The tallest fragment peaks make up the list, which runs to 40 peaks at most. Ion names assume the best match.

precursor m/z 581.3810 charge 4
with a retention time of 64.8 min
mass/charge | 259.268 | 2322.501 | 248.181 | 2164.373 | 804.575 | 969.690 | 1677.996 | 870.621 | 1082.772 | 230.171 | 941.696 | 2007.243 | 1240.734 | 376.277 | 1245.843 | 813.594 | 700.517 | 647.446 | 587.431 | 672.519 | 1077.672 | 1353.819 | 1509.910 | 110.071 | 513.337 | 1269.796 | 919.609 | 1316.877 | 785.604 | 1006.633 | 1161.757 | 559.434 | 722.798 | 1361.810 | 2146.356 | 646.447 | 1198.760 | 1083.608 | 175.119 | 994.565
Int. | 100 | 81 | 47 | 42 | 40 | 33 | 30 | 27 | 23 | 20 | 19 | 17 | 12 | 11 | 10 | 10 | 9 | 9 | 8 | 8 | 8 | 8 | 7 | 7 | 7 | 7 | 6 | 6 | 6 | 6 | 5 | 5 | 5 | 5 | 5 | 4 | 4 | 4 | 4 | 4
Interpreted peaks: 230.171: tag ion | 376.277: y1 | 559.434: a1 | 587.431: b1 | 672.519: a2 | 700.517: b2 | 785.604: a3 | 804.575: y3 | 813.594: b3 | 870.621: b4 | 919.609: y4 | 941.696: a5 | 969.690: b5 | 1006.633: y5 | 1077.672: y6 | 1082.772: b6 | 1161.757: prec²⁺ | 1240.734: y7 | 1245.843: b7 | 1316.877: b8 | 1353.819: y8 | 1509.910: y10 | 2322.501: prec
Interpretation: [TMT6plex]-K[TMT6plex]LLGVIYASDAK[TMT6plex]K[TMT6plex], probability 0.99
Elemental formula: C97[13C]16H192N20[15N]4O26
Precursor mass error: +3.9 ppm
Intensity explained: 55%
Organism: Bacillus subtilis

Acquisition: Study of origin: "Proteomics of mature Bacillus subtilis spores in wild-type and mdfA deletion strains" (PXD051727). Origin (species): Bacillus subtilis PY79. Sample details: strain: PY79; material: mature spores; extract: high pH reversed-phase peptide fraction; fraction: 8. Proteins were digested with trypsin. Data acquired on Orbitrap Fusion.